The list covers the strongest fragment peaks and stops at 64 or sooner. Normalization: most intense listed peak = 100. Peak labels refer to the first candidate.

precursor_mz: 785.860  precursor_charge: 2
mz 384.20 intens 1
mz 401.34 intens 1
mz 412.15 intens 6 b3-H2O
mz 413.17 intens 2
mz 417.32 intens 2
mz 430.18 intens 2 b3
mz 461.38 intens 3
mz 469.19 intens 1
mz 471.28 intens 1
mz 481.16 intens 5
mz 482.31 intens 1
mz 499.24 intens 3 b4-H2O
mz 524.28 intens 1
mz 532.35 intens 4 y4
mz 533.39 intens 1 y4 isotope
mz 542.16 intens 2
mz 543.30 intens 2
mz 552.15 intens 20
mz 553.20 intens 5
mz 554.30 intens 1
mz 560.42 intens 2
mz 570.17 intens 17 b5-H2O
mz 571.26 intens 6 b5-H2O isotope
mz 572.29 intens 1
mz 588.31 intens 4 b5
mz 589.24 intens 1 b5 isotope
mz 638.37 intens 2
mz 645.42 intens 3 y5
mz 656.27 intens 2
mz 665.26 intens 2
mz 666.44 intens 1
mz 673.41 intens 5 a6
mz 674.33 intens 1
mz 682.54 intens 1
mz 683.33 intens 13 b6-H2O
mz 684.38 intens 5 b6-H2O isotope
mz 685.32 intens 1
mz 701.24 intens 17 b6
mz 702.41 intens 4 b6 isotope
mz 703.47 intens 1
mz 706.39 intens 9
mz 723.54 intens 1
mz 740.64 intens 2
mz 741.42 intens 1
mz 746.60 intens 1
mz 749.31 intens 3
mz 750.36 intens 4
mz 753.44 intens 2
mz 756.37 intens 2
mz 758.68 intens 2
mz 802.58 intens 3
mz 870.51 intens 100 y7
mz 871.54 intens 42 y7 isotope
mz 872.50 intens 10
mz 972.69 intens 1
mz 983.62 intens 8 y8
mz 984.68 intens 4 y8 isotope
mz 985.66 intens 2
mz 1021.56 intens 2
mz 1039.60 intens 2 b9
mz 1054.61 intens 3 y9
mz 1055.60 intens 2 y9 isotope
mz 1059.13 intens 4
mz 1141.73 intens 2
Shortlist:
- EGY(ph)SALPQLDIER: 0.99
PTMs: phosphorylation on Y3
Elemental formula: C65H104N17O26P
Intensity explained: 69%
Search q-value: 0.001

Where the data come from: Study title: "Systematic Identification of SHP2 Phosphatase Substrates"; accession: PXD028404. In terms of species, the sample is from Homo sapiens. Conditions of this sample: strain: HEK293 SHP2 knockout; material: cells; genotype: wild-type SHP2; treatment: EGF; extract: global, PT66 phosphotyrosine antibody and PolyMAC enrichment. The protease here was trypsin. For these measurements the instrument was LTQ Orbitrap Velos and fragmentation was done by CID. Fragment m/z values are accurate only to about 0.5.